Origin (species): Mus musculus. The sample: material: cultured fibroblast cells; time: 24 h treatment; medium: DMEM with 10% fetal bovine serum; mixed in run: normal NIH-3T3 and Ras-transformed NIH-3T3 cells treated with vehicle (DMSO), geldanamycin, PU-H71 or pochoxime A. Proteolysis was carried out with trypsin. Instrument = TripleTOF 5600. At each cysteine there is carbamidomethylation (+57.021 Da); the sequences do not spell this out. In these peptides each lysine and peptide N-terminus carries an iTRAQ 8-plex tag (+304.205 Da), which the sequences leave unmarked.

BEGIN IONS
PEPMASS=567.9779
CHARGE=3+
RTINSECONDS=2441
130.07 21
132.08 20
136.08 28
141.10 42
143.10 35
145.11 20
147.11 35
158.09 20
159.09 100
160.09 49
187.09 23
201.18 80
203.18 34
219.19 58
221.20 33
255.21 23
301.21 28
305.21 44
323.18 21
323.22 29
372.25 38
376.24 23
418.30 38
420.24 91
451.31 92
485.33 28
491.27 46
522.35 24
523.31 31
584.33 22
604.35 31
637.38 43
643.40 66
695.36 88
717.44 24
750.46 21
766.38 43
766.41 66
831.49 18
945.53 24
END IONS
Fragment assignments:
y(1) +K 451.31
y(2) +A 522.35
y(3) +D 637.38
y(4) +L 750.46
b(1) +D 420.24
b(3) +FQ 695.36
imm W 159.09
tag ion 305.21
Best hit: DFQAWLDAK
Reliability: fairly confident, 90%
Chemical formula: C65[13C]14H120N18[15N]2O21 | Theoretical neutral mass: 1700.9347 Da | Precursor error: -13.4 ppm | Bond coverage: 6 of 8 | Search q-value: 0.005 | From protein: Dystonin (Dst, Q91ZU6) | Residues: 4788-4796 | Taxon: Mus musculus | Precursor neutral mass: 1700.912 Da | Order not fixed by the main ion series: F2-Q3, A4-W5